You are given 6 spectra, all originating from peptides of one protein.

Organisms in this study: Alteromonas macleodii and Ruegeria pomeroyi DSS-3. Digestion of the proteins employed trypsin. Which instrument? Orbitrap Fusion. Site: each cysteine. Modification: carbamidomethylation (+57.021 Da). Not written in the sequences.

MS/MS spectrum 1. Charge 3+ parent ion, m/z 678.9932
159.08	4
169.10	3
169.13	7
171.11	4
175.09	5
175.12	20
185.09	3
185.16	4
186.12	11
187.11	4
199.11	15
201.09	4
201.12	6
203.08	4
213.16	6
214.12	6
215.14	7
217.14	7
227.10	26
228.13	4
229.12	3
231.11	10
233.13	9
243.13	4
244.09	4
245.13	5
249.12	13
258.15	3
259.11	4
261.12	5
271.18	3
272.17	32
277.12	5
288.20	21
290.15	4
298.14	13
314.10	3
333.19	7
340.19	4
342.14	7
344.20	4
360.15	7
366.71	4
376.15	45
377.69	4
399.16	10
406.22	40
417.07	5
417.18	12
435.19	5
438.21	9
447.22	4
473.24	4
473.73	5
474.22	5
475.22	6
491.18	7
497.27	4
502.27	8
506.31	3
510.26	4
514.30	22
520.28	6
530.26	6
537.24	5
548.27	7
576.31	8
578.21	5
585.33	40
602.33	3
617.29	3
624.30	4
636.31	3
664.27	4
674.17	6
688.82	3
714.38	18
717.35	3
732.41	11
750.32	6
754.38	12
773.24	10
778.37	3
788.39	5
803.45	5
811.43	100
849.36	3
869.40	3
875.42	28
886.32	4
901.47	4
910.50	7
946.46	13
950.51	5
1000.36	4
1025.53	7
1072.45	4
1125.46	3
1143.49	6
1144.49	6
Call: EFTGISDPYDVPEAPELR [0.99]
Assignments:
* 175.12 = y_1
* 249.12 = a_2
* 258.15 = internal-GIS
* 259.11 = b_2-18
* 271.18 = y_2-17
* 277.12 = b_2
* 288.20 = y_2
* 298.14 = internal-PEA
* 340.19 = internal-PEL
* 360.15 = b_3-18
* 376.15 = internal-DPY
* 406.22 = y_7(2+)
* 417.18 = b_4-18
* 435.19 = b_4
* 475.22 = internal-PYDV
* 491.18 = internal-DPYD
* 497.27 = y_4-17
* 514.30 = y_4
* 520.28 = a_5
* 530.26 = b_5-18
* 548.27 = b_5
* 585.33 = y_5
* 617.29 = b_6-18
* 714.38 = y_6
* 750.32 = b_7
* 811.43 = y_7
* 910.50 = y_8
* 1025.53 = y_9
* 1125.46 = b_10

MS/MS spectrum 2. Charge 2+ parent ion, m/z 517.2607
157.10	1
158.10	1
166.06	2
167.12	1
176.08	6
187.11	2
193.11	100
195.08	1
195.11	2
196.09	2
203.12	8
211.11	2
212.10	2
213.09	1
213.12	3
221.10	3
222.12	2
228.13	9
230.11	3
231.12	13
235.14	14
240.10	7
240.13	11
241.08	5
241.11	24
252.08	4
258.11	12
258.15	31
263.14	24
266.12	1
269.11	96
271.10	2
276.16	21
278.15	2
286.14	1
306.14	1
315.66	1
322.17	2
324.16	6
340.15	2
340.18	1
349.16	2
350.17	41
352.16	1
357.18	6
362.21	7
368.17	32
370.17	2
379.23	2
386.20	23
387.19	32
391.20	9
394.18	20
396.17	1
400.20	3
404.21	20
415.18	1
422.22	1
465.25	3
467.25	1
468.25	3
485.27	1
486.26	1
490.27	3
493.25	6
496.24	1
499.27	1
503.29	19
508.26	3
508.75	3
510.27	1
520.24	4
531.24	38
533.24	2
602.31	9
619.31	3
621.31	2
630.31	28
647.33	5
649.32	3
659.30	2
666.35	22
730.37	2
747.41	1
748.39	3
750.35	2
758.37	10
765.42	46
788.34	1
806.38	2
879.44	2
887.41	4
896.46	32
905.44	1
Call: HMVYVQEK [0.99]
Assignments:
* 203.12 = internal-MV-28
* 228.13 = internal-VQ
* 230.11 = internal-QE-28
* 231.12 = internal-MV
* 235.14 = internal-VY-28
* 240.10 = internal-QE-18
* 241.11 = a_2
* 258.11 = internal-QE
* 258.15 = y_2-18
* 263.14 = internal-VY
* 266.12 = b_4(2+)
* 269.11 = b_2
* 276.16 = y_2
* 315.66 = b_5(2+)
* 340.18 = a_3
* 350.17 = b_3-18
* 357.18 = internal-VQE
* 362.21 = internal-VYV
* 368.17 = b_3
* 386.20 = y_3-18
* 387.19 = y_3-17
* 391.20 = internal-YVQ
* 394.18 = internal-MVY
* 404.21 = y_3
* 485.27 = y_4-18
* 490.27 = internal-VYVQ
* 493.25 = internal-MVYV
* 508.26 = precursor-18(2+)
* 508.75 = precursor-17(2+)
* 520.24 = internal-YVQE
* 531.24 = b_4
* 602.31 = a_5
* 630.31 = b_5
* 649.32 = y_5-17
* 666.35 = y_5
* 730.37 = a_6
* 747.41 = y_6-18
* 748.39 = y_6-17
* 758.37 = b_6
* 765.42 = y_6
* 879.44 = y_7-17
* 887.41 = b_7
* 896.46 = y_7

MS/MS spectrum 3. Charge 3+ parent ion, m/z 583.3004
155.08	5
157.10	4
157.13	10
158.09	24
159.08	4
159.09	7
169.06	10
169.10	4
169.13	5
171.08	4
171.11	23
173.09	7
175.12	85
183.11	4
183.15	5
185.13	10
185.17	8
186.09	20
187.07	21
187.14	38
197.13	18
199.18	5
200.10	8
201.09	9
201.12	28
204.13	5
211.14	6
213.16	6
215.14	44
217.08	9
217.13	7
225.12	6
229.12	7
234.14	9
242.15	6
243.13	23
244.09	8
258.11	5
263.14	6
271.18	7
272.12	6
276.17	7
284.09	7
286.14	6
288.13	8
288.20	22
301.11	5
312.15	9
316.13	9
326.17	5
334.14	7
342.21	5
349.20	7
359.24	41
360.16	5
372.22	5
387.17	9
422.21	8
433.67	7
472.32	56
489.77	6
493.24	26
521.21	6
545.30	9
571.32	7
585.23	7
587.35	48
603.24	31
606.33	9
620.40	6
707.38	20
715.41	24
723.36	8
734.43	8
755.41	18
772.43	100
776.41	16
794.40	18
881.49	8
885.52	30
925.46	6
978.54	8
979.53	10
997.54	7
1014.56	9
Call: EGFADTIELGQDIALR [0.99]
Assignments:
* 157.13 = internal-IA-28
* 158.09 = y_1-17
* 159.08 = a_2
* 169.06 = b_2-18
* 171.11 = internal-LG
* 175.12 = y_1
* 185.13 = internal-IA
* 186.09 = internal-GQ
* 187.07 = b_2
* 187.14 = internal-TI-28
* 197.13 = internal-TI-18
* 201.12 = internal-DI-28
* 215.14 = internal-TI
* 217.08 = internal-DT
* 225.12 = internal-IE-18
* 229.12 = internal-DI
* 243.13 = internal-IE
* 244.09 = internal-QD
* 271.18 = y_2-17
* 288.20 = y_2
* 301.11 = internal-GQD
* 316.13 = b_3-18
* 334.14 = b_3
* 342.21 = y_3-17
* 349.20 = y_6-18(2+)
* 359.24 = y_3
* 387.17 = b_4-18
* 472.32 = y_4
* 587.35 = y_5
* 603.24 = b_6-18
* 715.41 = y_6
* 755.41 = y_7-17
* 772.43 = y_7
* 885.52 = y_8
* 997.54 = y_9-17
* 1014.56 = y_9

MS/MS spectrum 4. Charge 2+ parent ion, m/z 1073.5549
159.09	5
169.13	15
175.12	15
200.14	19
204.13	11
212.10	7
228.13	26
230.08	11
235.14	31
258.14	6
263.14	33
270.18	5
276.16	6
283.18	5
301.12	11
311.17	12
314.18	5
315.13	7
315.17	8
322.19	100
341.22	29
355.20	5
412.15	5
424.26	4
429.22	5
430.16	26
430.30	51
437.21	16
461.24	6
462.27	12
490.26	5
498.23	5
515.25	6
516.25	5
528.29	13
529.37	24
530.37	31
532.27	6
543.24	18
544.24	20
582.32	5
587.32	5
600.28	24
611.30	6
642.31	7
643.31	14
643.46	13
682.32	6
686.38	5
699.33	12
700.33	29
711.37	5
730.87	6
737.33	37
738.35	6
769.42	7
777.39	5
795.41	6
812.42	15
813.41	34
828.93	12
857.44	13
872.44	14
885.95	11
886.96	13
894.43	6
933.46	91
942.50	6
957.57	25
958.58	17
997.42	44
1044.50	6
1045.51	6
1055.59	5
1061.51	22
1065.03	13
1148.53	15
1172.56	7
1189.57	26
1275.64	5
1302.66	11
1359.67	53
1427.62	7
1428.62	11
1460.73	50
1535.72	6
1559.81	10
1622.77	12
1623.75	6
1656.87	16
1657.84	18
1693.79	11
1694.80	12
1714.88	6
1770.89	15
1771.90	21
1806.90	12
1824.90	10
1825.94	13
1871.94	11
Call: VYLGGPVTGIQQPVHYDFR [0.99]
Assignments:
* 175.12 = y_1
* 212.10 = internal-GGP
* 228.13 = internal-LGG
* 235.14 = a_2
* 258.14 = internal-VTG
* 263.14 = b_2
* 311.17 = internal-GGPV
* 322.19 = y_2
* 355.20 = internal-GPVT
* 437.21 = y_3
* 462.27 = a_5
* 490.26 = b_5
* 587.32 = b_6
* 600.28 = y_4
* 643.31 = y_10-17(2+)
* 686.38 = b_7
* 730.87 = y_12(2+)
* 737.33 = y_5
* 769.42 = b_8-18
* 828.93 = y_14(2+)
* 857.44 = y_15(2+)
* 885.95 = y_16(2+)
* 933.46 = y_7
* 942.50 = y_17(2+)
* 1044.50 = y_8-17
* 1061.51 = y_8
* 1065.03 = precursor-17(2+)
* 1172.56 = y_9-17
* 1189.57 = y_9
* 1302.66 = y_10
* 1359.67 = y_11
* 1460.73 = y_12
* 1559.81 = y_13
* 1656.87 = y_14
* 1770.89 = y_16
* 1771.90 = y_16 13C
* 1806.90 = b_17-18
* 1824.90 = b_17

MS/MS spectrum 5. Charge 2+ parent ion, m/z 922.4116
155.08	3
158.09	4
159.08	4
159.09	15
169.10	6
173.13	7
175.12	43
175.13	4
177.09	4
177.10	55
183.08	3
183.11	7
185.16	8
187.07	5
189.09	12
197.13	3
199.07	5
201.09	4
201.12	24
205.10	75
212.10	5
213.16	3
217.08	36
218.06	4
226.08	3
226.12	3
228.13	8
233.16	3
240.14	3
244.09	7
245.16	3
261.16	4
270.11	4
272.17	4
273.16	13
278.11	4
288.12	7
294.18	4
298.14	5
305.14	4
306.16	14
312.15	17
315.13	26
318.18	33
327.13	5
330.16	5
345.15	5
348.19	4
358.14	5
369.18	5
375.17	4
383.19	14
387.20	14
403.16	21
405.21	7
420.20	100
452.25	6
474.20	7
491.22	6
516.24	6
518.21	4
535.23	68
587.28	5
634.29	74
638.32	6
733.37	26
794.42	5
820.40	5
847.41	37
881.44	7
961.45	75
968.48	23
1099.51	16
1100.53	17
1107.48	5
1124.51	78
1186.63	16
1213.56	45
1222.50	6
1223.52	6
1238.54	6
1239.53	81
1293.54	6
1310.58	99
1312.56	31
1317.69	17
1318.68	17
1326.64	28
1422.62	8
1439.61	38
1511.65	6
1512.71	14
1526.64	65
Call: GFLSEADYNNVVDNMR [0.90]
Assignments:
* 158.09 = y_1-17
* 159.08 = internal-AD-28
* 173.13 = internal-LS-28
* 175.12 = y_1
* 177.10 = a_2
* 183.08 = internal-EA-18
* 183.11 = internal-LS-18
* 187.07 = internal-AD
* 189.09 = internal-SE-28
* 199.07 = internal-SE-18
* 201.09 = internal-EA
* 201.12 = internal-LS
* 205.10 = b_2
* 217.08 = internal-SE
* 233.16 = internal-FL-28
* 261.16 = internal-FL
* 270.11 = internal-SEA-18
* 278.11 = internal-YN
* 288.12 = internal-SEA
* 306.16 = y_2
* 312.15 = internal-LSE-18
* 318.18 = b_3
* 330.16 = internal-LSE
* 348.19 = internal-FLS
* 387.20 = b_4-18
* 405.21 = b_4
* 420.20 = y_3
* 491.22 = internal-YNNV
* 535.23 = y_4
* 587.28 = b_6-18
* 634.29 = y_5
* 733.37 = y_6
* 847.41 = y_7
* 961.45 = y_8
* 1107.48 = y_9-17
* 1124.51 = y_9
* 1239.53 = y_10
* 1293.54 = y_11-17
* 1310.58 = y_11
* 1439.61 = y_12
* 1526.64 = y_13

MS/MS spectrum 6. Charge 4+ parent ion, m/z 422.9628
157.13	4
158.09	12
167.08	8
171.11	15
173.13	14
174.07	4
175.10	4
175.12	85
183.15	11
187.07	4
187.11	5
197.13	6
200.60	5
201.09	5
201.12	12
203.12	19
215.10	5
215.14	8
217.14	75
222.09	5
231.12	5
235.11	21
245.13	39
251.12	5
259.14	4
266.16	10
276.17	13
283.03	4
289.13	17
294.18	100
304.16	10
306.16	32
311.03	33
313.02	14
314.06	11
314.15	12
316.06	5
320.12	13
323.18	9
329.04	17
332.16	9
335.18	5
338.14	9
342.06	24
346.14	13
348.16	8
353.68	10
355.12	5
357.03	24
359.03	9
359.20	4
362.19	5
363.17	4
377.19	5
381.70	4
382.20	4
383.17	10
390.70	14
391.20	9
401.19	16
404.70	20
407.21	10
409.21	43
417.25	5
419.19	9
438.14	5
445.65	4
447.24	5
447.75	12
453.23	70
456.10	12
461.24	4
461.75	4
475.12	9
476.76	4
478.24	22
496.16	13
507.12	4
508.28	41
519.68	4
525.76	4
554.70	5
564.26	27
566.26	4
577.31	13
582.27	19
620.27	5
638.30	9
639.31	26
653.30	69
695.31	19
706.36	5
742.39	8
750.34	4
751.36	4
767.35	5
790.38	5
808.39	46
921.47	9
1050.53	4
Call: KHQDEIGLEMVDFK [0.98]
Assignments:
* 266.16 = b_2
* 276.17 = y_2-18
* 294.18 = y_2
* 346.14 = internal-MVD
* 377.19 = b_3-17
* 391.20 = y_3-18
* 404.70 = b_7(2+)
* 409.21 = y_3
* 461.24 = b_8(2+)
* 461.75 = b_8(2+) 13C
* 508.28 = y_4
* 525.76 = b_9(2+)
* 620.27 = b_5-18
* 638.30 = b_5
* 639.31 = y_5
* 750.34 = y_6-18
* 790.38 = b_7-18
* 808.39 = b_7
* 921.47 = b_8
* 1050.53 = b_9

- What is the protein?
  Adenylyl-sulfate kinase (sat, Q5LV02, Ruegeria pomeroyi).

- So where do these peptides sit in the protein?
  GFLSEADYNNVVDNMR (56-71), EGFADTIELGQDIALR (88-103), VYLGGPVTGIQQPVHYDFR (151-169), KHQDEIGLEMVDFK (315-328), HMVYVQEK (329-336), EFTGISDPYDVPEAPELR (525-542).

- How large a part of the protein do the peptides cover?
  Coverage 16% (91/569 residues).